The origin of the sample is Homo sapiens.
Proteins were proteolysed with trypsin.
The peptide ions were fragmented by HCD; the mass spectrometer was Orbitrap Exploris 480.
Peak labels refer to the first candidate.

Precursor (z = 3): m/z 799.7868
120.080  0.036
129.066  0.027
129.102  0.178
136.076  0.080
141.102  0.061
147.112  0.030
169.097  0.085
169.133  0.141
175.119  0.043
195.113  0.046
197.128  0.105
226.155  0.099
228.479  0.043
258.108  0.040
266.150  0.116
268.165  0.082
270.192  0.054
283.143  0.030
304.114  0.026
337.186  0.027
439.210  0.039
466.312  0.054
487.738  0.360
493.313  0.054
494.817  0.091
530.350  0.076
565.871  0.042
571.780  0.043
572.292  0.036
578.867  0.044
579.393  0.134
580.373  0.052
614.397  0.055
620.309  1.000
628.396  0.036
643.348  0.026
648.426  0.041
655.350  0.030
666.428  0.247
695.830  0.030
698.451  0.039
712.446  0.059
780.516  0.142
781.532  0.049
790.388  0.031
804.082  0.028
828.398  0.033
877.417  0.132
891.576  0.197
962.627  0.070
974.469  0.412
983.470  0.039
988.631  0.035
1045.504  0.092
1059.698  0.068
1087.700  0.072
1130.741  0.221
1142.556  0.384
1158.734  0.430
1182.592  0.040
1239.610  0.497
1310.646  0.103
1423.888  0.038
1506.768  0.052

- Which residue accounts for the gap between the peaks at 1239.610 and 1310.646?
  Difference 71.036, in line with alanine (A) (residue mass 71.037).

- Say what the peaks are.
  175.119 y1 +R, 877.417 y8, 439.210 y8^2, 974.469 y9 +P, 487.738 y9^2, 1045.504 y10 +A, 1142.556 y11 +P, 571.780 y11^2, 1239.610 y12 +P, 620.309 y12^2, 1310.646 y13 +A, 1506.768 y15 +PV, 270.192 b2 +RI, 466.312 b4 +PV, 579.393 b5 +L, 666.428 b6 +S, 891.576 b8 +PK, 988.631 b9 +P, 494.817 b9^2, 1087.700 b10 +V, 1158.734 b11 +A, 628.396 b12^2 +P, 1423.888 b14 +PA, 712.446 b14^2, 1059.698 a10, 1130.741 a11, 141.102 internal AP-CO, 169.097 internal AP, 169.133 internal PV-CO, 195.113 internal PP, 197.128 internal PV, 226.155 internal PK, 266.150 internal APP, 268.165 internal PVA, 337.186 internal APPA, 493.313 internal PKPVA

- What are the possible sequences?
  * RIPVLSPKPVAPPAPPSSSQLCR, 0.99

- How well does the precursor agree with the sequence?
  Taking 799.7860 as the calculated m/z, the error equals +1.0 ppm.

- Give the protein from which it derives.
  Isoform 2 of Zinc finger CCCH domain-containing protein 14 (ZC3H14, Q6PJT7-2), residues 660 to 682; number of other genes with the same peptide: 4.